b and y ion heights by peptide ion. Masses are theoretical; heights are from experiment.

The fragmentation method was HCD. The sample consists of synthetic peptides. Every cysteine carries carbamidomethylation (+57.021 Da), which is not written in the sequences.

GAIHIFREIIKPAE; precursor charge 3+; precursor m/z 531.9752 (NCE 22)
129.07 7 b2
148.06 33 y1
219.10 5 y2
242.15 14 b3
279.17 2 y5++
316.15 34 y3
379.21 33 b4
398.23 15 b7++
444.25 4 y4
462.76 18 b8++
478.28 10 y8++
492.29 23 b5
519.30 31 b9++
551.82 73 y9++
557.33 19 y5
575.84 12 b10++
608.36 81 y10++
639.36 5 b6
639.89 8 b11++
670.41 3 y6
676.89 100 y11++
688.41 8 b12++
723.93 13 b13++
733.43 22 y12++
799.46 4 y7
1150.67 2 b10

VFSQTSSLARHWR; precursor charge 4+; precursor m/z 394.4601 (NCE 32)
175.12 56 y1
247.14 25 b2
249.63 2 y3++
280.16 2 y6+++
334.18 8 b3
361.20 12 y2
363.20 24 y5++
419.74 29 y6++
462.23 4 b4
463.26 100 y7++
498.26 30 y3
506.78 78 y8++
539.29 9 b10++
557.30 53 y9++
621.33 14 y10++
664.84 23 y11++

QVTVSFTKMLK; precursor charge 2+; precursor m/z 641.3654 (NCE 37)
147.11 65 y1
228.13 50 b2
260.20 39 y2
329.18 18 b3
391.24 43 y3
427.74 10 y7++
428.25 7 b4
477.28 4 y8++
519.33 34 y4
620.38 38 y5
767.45 27 y6
854.48 100 y7
953.55 25 y8
1054.60 55 y9
1135.62 3 b10
1153.66 3 y10

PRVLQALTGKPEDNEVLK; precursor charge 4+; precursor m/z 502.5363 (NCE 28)
147.11 10 y1
233.66 4 b4++
254.16 3 b2
260.20 5 y2
297.69 43 b5++
333.21 23 b6++
353.23 5 b3
389.75 4 b7++
410.55 4 y11+++
448.25 4 y12+++
466.31 22 b4
472.24 12 y8++
536.29 7 y9++
564.80 19 y10++
594.37 18 b5
602.35 3 y5
615.32 100 y11++
665.41 40 b6
671.86 38 y12++
707.38 38 y13++
717.38 2 y6
778.49 3 b7
824.94 2 b15++
874.47 2 b16++
943.47 31 y8

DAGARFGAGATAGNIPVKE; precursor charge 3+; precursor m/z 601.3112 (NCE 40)
148.06 29 y1
187.07 22 b2
236.64 2 y4++
244.09 12 b3
276.16 100 y2
315.13 3 b4
373.68 2 b8++
375.22 11 y3
402.19 5 b9++
437.71 3 b10++
471.23 10 b5
472.28 91 y4
488.24 4 b11++
585.36 7 y5
618.30 5 b6
675.32 9 b7
699.40 3 y6
744.40 3 y15++
746.36 13 b8
756.43 19 y7
803.38 36 b9
827.46 10 y8
874.42 27 b10
928.51 5 y9
975.46 7 b11
1103.52 3 b13
1217.57 5 b14

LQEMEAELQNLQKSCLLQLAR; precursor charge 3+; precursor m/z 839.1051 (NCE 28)
175.12 5 y1
242.15 71 b2
244.15 1 y4++
246.16 4 y2
359.24 5 y3
371.19 34 b3
487.30 7 y4
502.23 5 b4
544.82 6 y9++
600.38 5 y5
608.85 2 y10++
631.28 4 b5
665.39 3 y11++
702.31 2 b6
713.47 4 y6
722.41 7 y12++
786.44 12 y13++
831.36 3 b7
842.98 20 y14++
873.50 5 y7
907.50 20 y15++
943.02 37 y16++
960.53 13 y8
1007.54 37 y17++
1072.50 1 b9
1073.06 43 y18++
1088.62 5 y9
1137.58 100 y19++
1201.61 4 y20++
1216.68 5 y10
1329.77 2 y11
1427.68 1 b12
1443.81 2 y12
1571.87 1 y13

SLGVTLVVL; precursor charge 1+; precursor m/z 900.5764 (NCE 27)
201.12 7 b2
231.17 13 y2
258.14 28 b3
330.24 3 y3
357.21 27 b4
443.32 3 y4
458.26 33 b5
544.37 4 y5
571.34 97 b6
670.41 100 b7
769.48 25 b8

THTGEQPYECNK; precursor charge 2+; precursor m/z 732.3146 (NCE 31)
239.11 100 b2
340.16 18 b3
421.19 15 y3
526.23 10 b5
550.23 12 y4
654.28 24 b6
681.79 14 y11++
810.35 43 y6
1043.44 14 b9
1124.47 25 y9
1225.52 51 y10

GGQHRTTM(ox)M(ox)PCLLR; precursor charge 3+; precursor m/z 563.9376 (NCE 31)
115.05 5 b2
175.12 19 y1
243.11 4 b3
268.64 4 b5++
288.20 4 y2
319.16 5 b6++
329.69 27 y5++
369.69 10 b7++
380.17 5 b4
401.29 6 y3
403.21 3 y6++
443.20 34 b8++
476.72 4 y7++
516.72 19 b9++
536.27 7 b5
561.32 12 y4
577.77 1 y9++
637.32 3 b6
645.26 4 b11++
655.82 18 y10++
658.37 100 y5
701.80 3 b12++
724.35 32 y11++
738.36 5 b7
758.35 2 b13++
788.38 4 y12++
805.41 9 y6
885.40 4 b8
952.44 2 y7
1032.43 2 b9

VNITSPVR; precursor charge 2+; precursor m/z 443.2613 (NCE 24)
175.12 4 y1
214.12 92 b2
327.20 10 b3
336.71 2 y6++
371.24 12 y3
393.73 2 y7++
428.25 4 b4
458.27 54 y4
515.28 1 b5
559.32 100 y5
672.40 71 y6
786.45 23 y7

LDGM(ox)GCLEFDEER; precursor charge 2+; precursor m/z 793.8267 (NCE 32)
175.12 30 y1
229.12 17 b2
286.14 43 b3
304.16 31 y2
433.20 38 y3
490.20 2 b5
548.23 34 y4
549.23 7 y8++
577.74 1 y9++
650.23 4 b6
651.26 3 y10++
679.77 3 y11++
695.30 74 y5
737.28 1 y12++
763.31 1 b7
824.34 77 y6
892.35 2 b8
937.43 66 y7
1097.46 30 y8
1154.48 100 y9
1301.51 3 y10
1358.54 6 y11
1473.56 5 y12

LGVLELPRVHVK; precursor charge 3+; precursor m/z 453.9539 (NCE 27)
147.11 3 y1
171.11 9 b2
246.18 3 y2
270.18 6 b3
368.23 1 y6++
383.24 1 y3
424.78 4 y7++
482.31 1 y4
489.30 13 y8++
512.31 1 b5
545.84 43 y9++
557.84 1 b10++
595.37 31 y10++
607.37 1 b11++
623.89 100 y11++
735.46 5 y6
848.55 1 y7
977.59 2 y8
1090.67 1 y9

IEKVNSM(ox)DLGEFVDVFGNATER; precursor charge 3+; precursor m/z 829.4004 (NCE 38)
175.12 34 y1
243.13 11 b2
304.16 8 y2
371.23 7 b3
405.21 11 y3
467.22 7 b8++
470.30 12 b4
476.25 13 y4
584.34 5 b5
590.29 14 y5
647.31 78 y6
794.38 100 y7
893.45 37 y8
933.43 13 b8
1008.47 66 y9
1046.52 4 b9
1103.54 4 b10
1107.54 19 y10
1232.58 11 b11
1254.61 8 y11
1440.68 4 y13